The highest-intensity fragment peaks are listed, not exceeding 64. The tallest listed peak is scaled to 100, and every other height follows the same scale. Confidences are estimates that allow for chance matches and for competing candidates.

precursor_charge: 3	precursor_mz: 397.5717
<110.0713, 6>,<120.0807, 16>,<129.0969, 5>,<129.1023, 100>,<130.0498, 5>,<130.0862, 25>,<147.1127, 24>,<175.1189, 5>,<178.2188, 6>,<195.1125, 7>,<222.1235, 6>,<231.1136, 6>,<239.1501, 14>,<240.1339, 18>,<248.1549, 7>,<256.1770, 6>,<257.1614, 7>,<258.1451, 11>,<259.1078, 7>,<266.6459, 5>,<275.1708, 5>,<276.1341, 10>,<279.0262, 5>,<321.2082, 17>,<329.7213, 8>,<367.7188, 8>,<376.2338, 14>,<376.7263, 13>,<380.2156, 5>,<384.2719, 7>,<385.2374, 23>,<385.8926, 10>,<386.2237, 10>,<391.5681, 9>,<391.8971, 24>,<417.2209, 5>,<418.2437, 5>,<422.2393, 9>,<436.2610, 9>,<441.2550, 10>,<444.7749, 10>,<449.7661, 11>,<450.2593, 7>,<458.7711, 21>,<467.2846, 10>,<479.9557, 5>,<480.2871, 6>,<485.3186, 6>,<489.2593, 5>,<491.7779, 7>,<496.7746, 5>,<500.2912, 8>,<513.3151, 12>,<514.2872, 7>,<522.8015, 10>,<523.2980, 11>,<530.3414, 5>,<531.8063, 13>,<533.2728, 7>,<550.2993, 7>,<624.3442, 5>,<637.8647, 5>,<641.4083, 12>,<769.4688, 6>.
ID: VRKEKQFQK
Reliability: firm, 99%
Precursor error: +0.1 ppm | From protein: Staphylococcal nuclease domain-containing protein 1 (SND1, Q7KZF4) | Residues: 865-873 | Taxon: Homo sapiens | Neutral mass: 1189.693 Da
Annotated peaks: 120.0807 b2-17^2+; 129.1023 y1-18; 130.0862 y1-17; 147.1127 y1; 239.1501 b2-17; 248.1549 b4-18^2+; 256.1770 b2; 257.1614 b4^2+; 258.1451 y2-17; 275.1708 y2; 276.1341 internal QF; 321.2082 b5^2+; 376.2338 b6-18^2+; 376.7263 b6-17^2+; 384.2719 b3; 385.2374 b6^2+; 391.5681 parent-18^3+; 391.8971 parent-17^3+; 422.2393 y3; 449.7661 b7-18^2+; 450.2593 b7-17^2+; 458.7711 b7^2+; 485.3186 a4; 513.3151 b4; 514.2872 b8-17^2+; 522.8015 b8^2+; 523.2980 b8^2+ iso1; 533.2728 y4-17; 550.2993 y4; 641.4083 b5; 769.4688 b6

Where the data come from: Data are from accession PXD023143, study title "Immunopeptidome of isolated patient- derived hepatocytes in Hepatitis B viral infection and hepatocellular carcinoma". Sampled organism(s): Homo sapiens. The sample: extract: HLA-I bound peptides (immunoprecipitation). The experiment did not involve protease digestion of the sample. Instrument: Orbitrap Fusion Lumos; fragmentation: HCD.